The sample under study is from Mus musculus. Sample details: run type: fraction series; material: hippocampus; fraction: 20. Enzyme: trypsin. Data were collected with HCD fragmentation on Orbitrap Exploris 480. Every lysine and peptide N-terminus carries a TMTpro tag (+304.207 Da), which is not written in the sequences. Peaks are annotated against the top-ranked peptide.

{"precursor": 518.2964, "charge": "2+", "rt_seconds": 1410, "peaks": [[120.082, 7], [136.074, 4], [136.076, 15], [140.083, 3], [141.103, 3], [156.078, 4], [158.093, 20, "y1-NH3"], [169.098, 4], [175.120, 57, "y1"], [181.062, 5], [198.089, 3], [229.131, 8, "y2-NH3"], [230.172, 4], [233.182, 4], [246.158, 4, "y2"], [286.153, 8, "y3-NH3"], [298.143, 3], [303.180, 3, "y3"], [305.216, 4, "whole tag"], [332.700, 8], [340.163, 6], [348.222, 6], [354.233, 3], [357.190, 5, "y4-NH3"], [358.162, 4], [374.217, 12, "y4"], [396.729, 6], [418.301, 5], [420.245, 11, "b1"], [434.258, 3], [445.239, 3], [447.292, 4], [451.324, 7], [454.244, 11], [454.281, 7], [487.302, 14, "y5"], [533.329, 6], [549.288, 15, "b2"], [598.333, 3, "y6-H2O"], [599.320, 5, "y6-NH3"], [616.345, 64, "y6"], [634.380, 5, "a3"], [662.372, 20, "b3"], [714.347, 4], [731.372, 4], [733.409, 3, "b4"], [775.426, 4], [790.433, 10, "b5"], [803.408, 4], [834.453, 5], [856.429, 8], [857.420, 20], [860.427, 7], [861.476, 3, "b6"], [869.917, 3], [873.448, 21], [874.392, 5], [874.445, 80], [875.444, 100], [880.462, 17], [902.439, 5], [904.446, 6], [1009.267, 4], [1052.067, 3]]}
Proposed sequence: DEIAGAR
Confidence: 0.99
Lower-ranked matches: none
Modified residues: only the fixed ones
Chemical formula: C37[13C]7H75N11[15N]2O15
Monoisotopic mass: 1034.5681 Da
Error: +9.8 ppm
Bonds covered: 6 of 6
Taxon: Mus musculus
Observed mass: 1034.578 Da